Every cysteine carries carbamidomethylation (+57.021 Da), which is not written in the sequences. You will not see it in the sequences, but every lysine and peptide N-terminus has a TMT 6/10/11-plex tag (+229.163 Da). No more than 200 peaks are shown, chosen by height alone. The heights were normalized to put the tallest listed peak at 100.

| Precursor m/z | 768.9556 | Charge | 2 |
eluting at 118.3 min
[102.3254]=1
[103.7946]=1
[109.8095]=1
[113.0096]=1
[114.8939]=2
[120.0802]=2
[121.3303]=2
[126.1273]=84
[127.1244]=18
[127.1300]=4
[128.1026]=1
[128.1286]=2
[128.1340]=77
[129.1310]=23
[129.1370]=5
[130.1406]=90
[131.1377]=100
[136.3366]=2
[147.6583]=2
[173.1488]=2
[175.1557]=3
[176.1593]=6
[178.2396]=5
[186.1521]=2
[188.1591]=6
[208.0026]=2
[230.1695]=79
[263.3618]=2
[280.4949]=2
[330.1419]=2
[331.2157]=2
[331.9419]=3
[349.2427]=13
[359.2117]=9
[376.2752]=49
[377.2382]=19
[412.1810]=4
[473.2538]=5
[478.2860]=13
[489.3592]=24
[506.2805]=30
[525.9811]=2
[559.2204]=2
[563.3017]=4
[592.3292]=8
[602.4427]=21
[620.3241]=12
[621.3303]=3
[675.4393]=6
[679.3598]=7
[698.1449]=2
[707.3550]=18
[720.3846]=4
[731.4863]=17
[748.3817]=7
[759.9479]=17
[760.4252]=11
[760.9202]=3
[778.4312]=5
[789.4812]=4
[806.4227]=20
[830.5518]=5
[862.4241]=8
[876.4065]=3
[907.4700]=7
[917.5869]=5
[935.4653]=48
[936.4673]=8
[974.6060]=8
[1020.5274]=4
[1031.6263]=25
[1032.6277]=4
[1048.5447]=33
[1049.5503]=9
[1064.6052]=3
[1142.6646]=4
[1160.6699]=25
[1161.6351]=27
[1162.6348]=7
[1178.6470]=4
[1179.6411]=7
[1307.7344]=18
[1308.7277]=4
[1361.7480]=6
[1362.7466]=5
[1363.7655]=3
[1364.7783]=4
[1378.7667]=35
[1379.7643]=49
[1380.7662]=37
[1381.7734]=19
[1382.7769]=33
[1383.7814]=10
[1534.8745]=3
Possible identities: {"FEGGSVELLK": "99%"}
Chemical formula: C65[13C]8H119N13[15N]2O20; Bond coverage: 9 of 9; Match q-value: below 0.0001; Organism: Felis catus; Residues whose order the peaks leave open: none
Identified fragments: imm(F) at 120.08 | reporter ion at 126.13 | reporter ion at 127.12 | reporter ion at 127.13 | reporter ion at 128.13 | reporter ion at 128.13 | reporter ion at 129.13 | reporter ion at 129.14 | reporter ion at 130.14 | reporter ion at 131.14 | tag ion at 230.17 | a1 at 349.24 | y1 at 376.28 | b1 at 377.24 | a2 at 478.29 | y2 at 489.36 | b2 at 506.28 | b3 at 563.30 | a4 at 592.33 | y3 at 602.44 | b4 at 620.32 | b4 M+1 at 621.33 | a5 at 679.36 | b5 at 707.36 | y4 at 731.49 | precursor-H2O++ at 759.95 | a6 at 778.43 | b6 at 806.42 | y5 at 830.55 | a7 at 907.47 | y6 at 917.59 | b7 at 935.47 | b7 M+1 at 936.47 | y7 at 974.61 | y8 at 1031.63 | y8 M+1 at 1032.63 | b8 at 1048.54 | b8 M+1 at 1049.55 | y9-H2O at 1142.66 | y9 at 1160.67 | b9 at 1161.64 | b9 M+1 at 1162.63

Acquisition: Sample origin: Felis catus. Recorded for this sample: material: kidney cortex. Proteins were cut into peptides with trypsin. The mass spectrometer was Orbitrap Fusion Lumos.